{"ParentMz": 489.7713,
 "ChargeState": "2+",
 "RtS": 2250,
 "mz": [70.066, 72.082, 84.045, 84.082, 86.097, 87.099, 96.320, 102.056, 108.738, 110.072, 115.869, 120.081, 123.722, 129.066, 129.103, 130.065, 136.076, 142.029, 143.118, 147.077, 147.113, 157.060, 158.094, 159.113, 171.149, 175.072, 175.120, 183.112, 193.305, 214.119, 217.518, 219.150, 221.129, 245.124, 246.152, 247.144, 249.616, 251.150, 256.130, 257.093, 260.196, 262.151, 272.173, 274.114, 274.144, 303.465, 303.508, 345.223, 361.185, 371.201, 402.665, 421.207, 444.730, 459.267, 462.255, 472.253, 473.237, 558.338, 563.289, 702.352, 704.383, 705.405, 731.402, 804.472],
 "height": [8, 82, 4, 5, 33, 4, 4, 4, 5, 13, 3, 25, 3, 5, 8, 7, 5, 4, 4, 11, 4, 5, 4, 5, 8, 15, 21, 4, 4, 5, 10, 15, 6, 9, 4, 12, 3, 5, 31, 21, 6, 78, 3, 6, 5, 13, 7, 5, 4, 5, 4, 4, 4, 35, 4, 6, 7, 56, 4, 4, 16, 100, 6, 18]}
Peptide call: SSVFVNVAR
Confidence in the match: 99%
Also possible: none
Elemental formula: C43H71N13O13
Error: -1.4 ppm
Bonds covered: 7 of 8
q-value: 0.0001
From protein: Glyoxylate reductase/hydroxypyruvate reductase (CCG31673, Q9VII9)
Protein positions: 236-244
Species: Drosophila melanogaster
Order not fixed by the main ion series: none
Peak annotations: imm V at 72.082, imm F at 120.081, a2 at 147.077, b2-H2O at 157.060, y1-NH3 at 158.094, b2 at 175.072, y1 at 175.120, int VN at 214.119, int VF-CO at 219.150, y2 at 246.152, int VF at 247.144, b3-H2O at 256.130, b3 at 274.144, y3 at 345.223, int FVN at 361.185, b4 at 421.207, y4 at 459.267, y5 at 558.338, y6 at 705.405, y7 at 804.472

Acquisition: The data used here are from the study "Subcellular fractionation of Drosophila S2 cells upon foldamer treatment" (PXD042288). Sample: Drosophila melanogaster. The study examines how synthetic foldamers that mimic double-stranded DNA affect the chromatin-bound proteome, with a focus on interference with the origin recognition complex. Drosophila cells were grown with 10 µM foldamer or without foldamer for 48 h, then separated into subcellular fractions for proteomic comparison. The sample: material: cultured cells; medium: Schneider's Drosophila medium; time: 48 h. For digestion, trypsin was used. The fragmentation method was HCD, and the measurements were made on Q Exactive HF.